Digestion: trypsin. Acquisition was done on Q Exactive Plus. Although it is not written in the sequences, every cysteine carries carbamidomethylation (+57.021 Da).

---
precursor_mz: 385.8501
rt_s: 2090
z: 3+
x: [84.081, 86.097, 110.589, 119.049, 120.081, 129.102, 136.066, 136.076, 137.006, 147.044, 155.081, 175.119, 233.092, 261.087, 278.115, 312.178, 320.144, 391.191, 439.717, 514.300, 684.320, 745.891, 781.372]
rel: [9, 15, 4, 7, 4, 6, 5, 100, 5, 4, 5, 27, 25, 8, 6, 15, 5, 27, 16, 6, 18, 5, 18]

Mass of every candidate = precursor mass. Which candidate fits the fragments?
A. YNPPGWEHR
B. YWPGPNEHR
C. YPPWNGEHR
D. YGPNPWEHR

The peptide is YNPPGWEHR (A).

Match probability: 99%
Explained peaks: 175.119: y1+, 312.178: y2+, 684.320: y5+, 781.372: y6+, 391.191: y6++, 439.717: y7++, 278.115: b2+, 261.087: b2-NH3+, 155.081: internal-PG, 136.076: Imm-Y